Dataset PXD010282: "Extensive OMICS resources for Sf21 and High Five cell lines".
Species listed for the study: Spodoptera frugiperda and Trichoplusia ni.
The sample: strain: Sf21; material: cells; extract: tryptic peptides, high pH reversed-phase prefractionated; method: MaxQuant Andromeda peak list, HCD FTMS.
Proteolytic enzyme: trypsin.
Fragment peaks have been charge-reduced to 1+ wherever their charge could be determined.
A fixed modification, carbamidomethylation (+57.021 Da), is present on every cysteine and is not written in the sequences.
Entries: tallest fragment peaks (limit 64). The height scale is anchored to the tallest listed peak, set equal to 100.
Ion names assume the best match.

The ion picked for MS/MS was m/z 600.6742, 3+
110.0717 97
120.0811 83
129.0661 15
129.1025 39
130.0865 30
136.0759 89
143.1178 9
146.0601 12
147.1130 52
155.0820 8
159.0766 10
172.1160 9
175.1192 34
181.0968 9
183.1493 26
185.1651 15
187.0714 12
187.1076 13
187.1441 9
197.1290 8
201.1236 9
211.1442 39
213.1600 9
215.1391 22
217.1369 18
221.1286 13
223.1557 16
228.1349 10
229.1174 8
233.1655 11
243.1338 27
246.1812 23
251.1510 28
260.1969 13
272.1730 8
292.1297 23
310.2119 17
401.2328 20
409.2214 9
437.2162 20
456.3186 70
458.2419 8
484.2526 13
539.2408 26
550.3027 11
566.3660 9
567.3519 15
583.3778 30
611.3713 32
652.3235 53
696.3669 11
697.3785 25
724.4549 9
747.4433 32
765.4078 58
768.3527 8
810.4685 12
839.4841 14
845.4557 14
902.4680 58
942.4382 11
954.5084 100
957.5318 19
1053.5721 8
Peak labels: [(129.1025, "y1-H2O"), (130.0865, "y1-NH3"), (136.0759, "immonium Y"), (147.1130, "y1"), (217.1369, "a2"), (246.1812, "y2"), (310.2119, "internal PLV"), (401.2328, "b3"), (456.3186, "y4"), (567.3519, "y5-NH3"), (583.3778, "a5"), (611.3713, "b5"), (724.4549, "b6"), (747.4433, "y6"), (839.4841, "b7"), (954.5084, "b8"), (1053.5721, "b9")]
Rank 1: MIRPILDDVYQPLVK (0.99)
Modified residues: none | Share of listed intensity explained: 38% | Cleavages seen: 9 of 14 | Neutral mass: 1799.001 Da | Order not fixed by the main ion series: M1-R3, P4-I5, Y10-Q11, P12-L13